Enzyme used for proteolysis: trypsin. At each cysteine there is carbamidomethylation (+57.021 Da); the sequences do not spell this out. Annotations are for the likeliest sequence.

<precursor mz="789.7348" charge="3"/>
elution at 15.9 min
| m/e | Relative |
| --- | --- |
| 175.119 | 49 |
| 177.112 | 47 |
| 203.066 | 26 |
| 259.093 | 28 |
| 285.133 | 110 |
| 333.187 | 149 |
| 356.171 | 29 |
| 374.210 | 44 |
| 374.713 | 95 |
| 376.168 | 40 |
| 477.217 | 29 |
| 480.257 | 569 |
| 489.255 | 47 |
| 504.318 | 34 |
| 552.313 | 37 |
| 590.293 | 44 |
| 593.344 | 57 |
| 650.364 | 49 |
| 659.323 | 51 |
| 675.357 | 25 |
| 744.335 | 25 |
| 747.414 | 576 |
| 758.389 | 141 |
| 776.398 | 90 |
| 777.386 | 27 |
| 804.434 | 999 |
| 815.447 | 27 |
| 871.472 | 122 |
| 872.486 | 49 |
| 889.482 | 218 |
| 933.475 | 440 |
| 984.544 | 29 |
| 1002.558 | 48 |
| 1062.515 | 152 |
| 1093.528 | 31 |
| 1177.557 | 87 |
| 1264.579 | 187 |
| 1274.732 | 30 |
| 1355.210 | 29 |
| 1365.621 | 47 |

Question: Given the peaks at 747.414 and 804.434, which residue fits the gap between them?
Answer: They sit 57.020 apart, and that matches glycine (G) (residue mass 57.021).

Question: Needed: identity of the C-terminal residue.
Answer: Arginine (R).

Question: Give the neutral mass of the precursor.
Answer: (m/z − 1.00728) × 3 = 2366.183 Da.

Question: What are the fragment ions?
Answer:
y1	175.119
int(SD)	203.066
int(EE)	259.093
y3	333.187
y7^2	374.210
int(PFM)	376.168
b4	477.217
y4	480.257
int(PFML)	489.255
b5	590.293
y5	593.344
y6	650.364
b6-H2O	659.323
y7	747.414
b7-H2O	758.389
b7	776.398
y8	804.434
b8-H2O	871.472
b8	889.482
y9	933.475
b9-H2O	984.544
b9	1002.558
y10	1062.515
y11	1177.557
y12	1264.579
y13	1365.621

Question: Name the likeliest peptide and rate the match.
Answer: TPFMLSVLLTSDEEGPGIFGTR (confidence 99%)

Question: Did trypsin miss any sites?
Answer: Zero missed sites.

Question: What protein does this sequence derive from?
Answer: Succinyl-diaminopimelate desuccinylase (dapE, A0AAE7PE17, Helicobacter pylori), residues 139 to 160 (shared; other genes: 1).

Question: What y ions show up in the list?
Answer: y1, y3, y4, y5, y6, y7, y8, y9, y10, y11, y12 and y13.

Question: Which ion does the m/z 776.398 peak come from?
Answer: Identity of m/z 776.398: b7 - the first 7 residues (TPFMLSV), charge 1+.